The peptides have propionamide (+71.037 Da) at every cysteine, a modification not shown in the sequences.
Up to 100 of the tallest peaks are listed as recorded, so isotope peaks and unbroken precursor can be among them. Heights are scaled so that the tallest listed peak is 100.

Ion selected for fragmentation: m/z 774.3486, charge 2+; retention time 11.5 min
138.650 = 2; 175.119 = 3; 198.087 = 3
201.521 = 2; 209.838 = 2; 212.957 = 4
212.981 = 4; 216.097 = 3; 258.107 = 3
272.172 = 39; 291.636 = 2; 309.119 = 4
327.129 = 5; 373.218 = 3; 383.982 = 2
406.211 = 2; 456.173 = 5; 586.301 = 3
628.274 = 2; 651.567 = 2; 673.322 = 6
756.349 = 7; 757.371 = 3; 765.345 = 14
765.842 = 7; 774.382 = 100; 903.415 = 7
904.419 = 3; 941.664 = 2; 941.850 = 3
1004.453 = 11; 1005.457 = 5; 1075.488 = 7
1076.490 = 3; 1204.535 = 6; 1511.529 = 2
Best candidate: QSQEATETSGEQPR
Confidence in the match: 99%
Modifications: none
Formula: C60H98N20O28
Share of listed intensity explained: 49%
Backbone bonds with an ion: 9 of 13
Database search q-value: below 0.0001
Source protein: Capping protein inhibiting regulator of actin dynamics (CRACD, F1MW73)
Organism: Bos taurus
Neutral mass: 1546.683 Da
Residues whose order the peaks leave open: Q1-S2, E7-T8, G10-Q12
Peaks accounted for: y2 = 272.17 | prec-H2O^2 = 765.35 | y9 = 1004.45 | prec-H2O^2 M+1 = 765.84 | y8 = 903.42 | y7-H2O = 756.35 | y10 = 1075.49 | y6 = 673.32 | y11 = 1204.54 | b4-NH3 = 456.17 | b3-NH3 = 327.13 | y9 M+1 = 1005.46 | internal QE = 258.11 | y8 M+1 = 904.42 | y1 = 175.12 | y10 M+1 = 1076.49 | y5 = 586.30 | b2 = 216.10 | b2-H2O = 198.09

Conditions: Organism(s): Bos taurus. Experimental condition: strain: German Holstein; material: kidney cortex and medulla; medium: total mixed ration, 15% crude protein. The enzyme used for digestion was trypsin. Instrument for these spectra: Q Exactive HF.